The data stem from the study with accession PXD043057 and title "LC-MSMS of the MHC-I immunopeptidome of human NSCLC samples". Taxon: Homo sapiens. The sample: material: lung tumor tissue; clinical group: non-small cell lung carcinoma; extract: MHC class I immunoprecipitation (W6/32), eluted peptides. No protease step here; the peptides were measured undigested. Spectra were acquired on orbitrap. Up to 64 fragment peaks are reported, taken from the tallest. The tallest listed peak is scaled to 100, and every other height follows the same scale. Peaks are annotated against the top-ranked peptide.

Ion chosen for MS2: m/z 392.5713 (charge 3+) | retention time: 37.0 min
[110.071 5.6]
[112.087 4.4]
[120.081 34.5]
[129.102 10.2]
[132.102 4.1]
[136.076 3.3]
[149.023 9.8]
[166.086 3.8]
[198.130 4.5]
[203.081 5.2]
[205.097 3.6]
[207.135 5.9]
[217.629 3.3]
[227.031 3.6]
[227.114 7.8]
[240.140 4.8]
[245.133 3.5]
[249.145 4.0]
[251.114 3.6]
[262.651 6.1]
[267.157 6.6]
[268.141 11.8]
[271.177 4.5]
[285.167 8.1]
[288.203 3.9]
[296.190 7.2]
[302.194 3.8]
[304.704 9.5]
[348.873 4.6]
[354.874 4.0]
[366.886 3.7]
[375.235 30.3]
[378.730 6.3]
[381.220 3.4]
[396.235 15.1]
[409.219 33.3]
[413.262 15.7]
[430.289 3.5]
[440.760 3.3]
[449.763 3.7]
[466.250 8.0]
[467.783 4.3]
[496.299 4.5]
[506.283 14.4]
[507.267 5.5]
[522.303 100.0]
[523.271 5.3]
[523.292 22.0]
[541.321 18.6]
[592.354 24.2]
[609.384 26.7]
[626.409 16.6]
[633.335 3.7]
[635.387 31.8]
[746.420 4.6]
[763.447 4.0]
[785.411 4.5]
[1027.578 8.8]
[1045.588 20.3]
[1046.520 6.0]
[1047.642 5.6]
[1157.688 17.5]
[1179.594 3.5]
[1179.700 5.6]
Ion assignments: imm R-NH3 (112.087); imm F (120.081); y1 (132.102); b3-H2O^2 (198.130); b3^2 (207.135); b4-NH3^2 (262.651); b2-H2O (267.157); b2-NH3 (268.141); y2-NH3 (271.177); b2 (285.167); y2 (288.203); y3 (375.235); b3-NH3 (396.235); b3 (413.262); y4 (522.303); b4 (541.321); y5 (635.387); y6-NH3 (746.420); y6 (763.447); b8-NH3 (1027.578); y8 (1047.642)
ID: QRKQIFSRL
ID confidence: confident
Modifications: none; Source protein: Exosome complex component RRP40 (EXOSC3, Q9NQT5); Organism: Homo sapiens; Order not shown by the fragments: none